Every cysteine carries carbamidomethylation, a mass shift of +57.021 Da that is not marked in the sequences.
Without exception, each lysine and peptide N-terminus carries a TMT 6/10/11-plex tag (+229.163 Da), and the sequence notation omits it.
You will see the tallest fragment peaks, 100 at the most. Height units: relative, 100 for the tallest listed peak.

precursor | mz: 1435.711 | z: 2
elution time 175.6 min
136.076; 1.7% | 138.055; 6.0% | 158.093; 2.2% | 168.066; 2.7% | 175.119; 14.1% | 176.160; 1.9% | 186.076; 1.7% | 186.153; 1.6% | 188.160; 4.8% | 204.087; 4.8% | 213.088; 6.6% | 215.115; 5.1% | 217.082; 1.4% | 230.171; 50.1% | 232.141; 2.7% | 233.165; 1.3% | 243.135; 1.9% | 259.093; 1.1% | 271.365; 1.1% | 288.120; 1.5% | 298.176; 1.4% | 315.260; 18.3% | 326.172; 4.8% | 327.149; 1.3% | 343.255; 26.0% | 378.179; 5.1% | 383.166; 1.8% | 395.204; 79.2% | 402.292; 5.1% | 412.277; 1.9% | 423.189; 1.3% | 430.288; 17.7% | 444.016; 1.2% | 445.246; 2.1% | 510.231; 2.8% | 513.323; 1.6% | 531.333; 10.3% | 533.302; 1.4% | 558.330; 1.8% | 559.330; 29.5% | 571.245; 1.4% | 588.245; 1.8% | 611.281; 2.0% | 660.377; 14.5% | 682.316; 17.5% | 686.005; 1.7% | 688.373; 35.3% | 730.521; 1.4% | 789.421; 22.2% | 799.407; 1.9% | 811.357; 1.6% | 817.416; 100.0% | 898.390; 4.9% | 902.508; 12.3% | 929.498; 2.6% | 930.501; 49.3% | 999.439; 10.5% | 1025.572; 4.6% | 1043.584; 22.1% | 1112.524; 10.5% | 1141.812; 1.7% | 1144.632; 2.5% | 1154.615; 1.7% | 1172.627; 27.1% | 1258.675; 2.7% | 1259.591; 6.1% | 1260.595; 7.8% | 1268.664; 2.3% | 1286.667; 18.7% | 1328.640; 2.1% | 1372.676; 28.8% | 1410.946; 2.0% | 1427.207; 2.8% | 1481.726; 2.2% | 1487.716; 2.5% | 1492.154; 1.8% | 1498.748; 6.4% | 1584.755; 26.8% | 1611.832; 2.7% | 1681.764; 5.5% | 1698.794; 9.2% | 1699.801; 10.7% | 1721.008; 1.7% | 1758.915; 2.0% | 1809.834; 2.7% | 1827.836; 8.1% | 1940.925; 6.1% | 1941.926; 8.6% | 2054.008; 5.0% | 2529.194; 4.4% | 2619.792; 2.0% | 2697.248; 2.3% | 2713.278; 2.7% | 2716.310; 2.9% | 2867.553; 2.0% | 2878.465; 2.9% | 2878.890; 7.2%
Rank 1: LSEEEILENPDLFLTSEATDYGR
Confidence: 99%
Backbone bonds with an ion: 22 of 22 | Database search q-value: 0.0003 | Order not fixed by the main ion series: none
Assigned peaks:
y1 175.119
y2 232.141
y3 395.204
y4 510.231
y5 611.281
y6 682.316
y7 811.357
y8 898.390
y9 999.439
y10 1112.524
y11 1259.591
y12 1372.676
y13 1487.716
y14 1584.755
y15 1698.794
y16 1827.836
y17 1940.925
y18 2054.008
b1 343.255
b2 430.288
b3 559.330
b4 688.373
b5 817.416
b6 930.501
b7 1043.584
b8 1172.627
b9 1286.667
b11 1498.748
b12 1611.832
b13 1758.915
y1-NH3 158.093
y2-NH3 215.115
y3-NH3 378.179
y15-NH3 1681.764
y16-H2O 1809.834
b2-H2O 412.277
b5-H2O 799.407
b7-H2O 1025.572
b8-H2O 1154.615
b9-H2O 1268.664
b11-NH3 1481.726
a1 315.260
a2 402.292
a3 531.333
a4 660.377
a5 789.421
a6 902.508
a8 1144.632
a9 1258.675
precursor-NH3^2+ 1427.207
internal PD 213.088
internal SE 217.082
internal EI 243.135
internal EE 259.093
internal SEA 288.120
internal PDL 326.172
immonium Y 136.076
tag ion 230.171
y11 iso1 1260.595
y15 iso1 1699.801
y17 iso1 1941.926

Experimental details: The sample material stems from Homo sapiens. Sample conditions: material: lung tissue; clinical group: never-smoker lung adenocarcinoma without EGFR or ALK alteration; extract: tryptic peptides, high-pH reversed-phase fraction, global proteome; fraction: 12. Digestion protease: trypsin. Instrument: Q Exactive; fragmentation: HCD.